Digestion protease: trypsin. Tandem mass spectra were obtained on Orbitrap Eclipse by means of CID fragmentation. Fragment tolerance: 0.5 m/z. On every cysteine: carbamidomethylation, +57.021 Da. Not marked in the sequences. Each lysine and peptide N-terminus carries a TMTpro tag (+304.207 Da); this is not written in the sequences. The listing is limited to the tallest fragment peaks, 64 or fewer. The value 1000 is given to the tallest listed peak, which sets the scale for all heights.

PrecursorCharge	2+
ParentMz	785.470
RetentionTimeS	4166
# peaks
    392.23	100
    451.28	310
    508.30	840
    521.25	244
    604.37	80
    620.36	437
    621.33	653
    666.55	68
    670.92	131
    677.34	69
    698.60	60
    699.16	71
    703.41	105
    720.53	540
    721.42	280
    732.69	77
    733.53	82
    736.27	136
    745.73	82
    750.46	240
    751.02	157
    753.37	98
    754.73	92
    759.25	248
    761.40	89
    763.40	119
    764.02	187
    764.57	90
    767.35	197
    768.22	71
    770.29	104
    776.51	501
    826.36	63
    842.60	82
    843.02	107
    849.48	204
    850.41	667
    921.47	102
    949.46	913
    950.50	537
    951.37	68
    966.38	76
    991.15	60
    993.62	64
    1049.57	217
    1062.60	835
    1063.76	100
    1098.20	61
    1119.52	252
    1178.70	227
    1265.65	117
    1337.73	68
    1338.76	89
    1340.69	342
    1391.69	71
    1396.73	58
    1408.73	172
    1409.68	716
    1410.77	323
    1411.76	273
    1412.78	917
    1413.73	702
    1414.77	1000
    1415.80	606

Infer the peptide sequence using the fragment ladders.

Since the precursor at m/z 785.470 has charge 2+, its neutral mass is 1568.925 Da.

y ladder (C-terminus first), start = water + proton (19.018):
y1 451.28: +432.26 = K(+304.21)
y2 508.30: +57.02 = G
y3 621.33: +113.03 = L/I
y4 720.53: +99.20 = V
y5 849.48: +128.95 = E
y6 950.50: +101.02 = T
y7 1049.57: +99.07 = V
y8 1178.70: +129.13 = E
From the final y ion to the whole peptide (MH+): 391.23 = S with the terminal +304.21

Reading from the N-terminal end, the b series starts at a proton (1.007):
b1 392.23: +391.22 = S with the terminal +304.21
b2 521.25: +129.02 = E
b3 620.36: +99.11 = V
b4 721.42: +101.06 = T
b5 850.41: +128.99 = E
b6 949.46: +99.05 = V
b7 1062.60: +113.14 = L/I
b8 1119.52: +56.92 = G
Spacing between the final b ion and MH+ minus water: 432.40 = K(+304.21)

The matching peptide is SEVTEVLGK; 1568.927 Da is its calculated mass. These steps cannot tell L from I.

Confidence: 0.99
Fragment ions:
* 949.46 = b6
* 508.30 = y2
* 1062.60 = b7
* 850.41 = b5
* 621.33 = y3
* 720.53 = y4
* 950.50 = y6
* 776.51 = parent-H2O++
* 620.36 = b3
* 451.28 = y1
* 721.42 = b4
* 1119.52 = b8
* 521.25 = b2
* 1178.70 = y8
* 1049.57 = y7
* 849.48 = y5
* 703.41 = y4-NH3 or b4-H2O
* 921.47 = a6
* 1063.76 = b7 13C
* 392.23 = b1
* 604.37 = y3-NH3
* 951.37 = y6 13C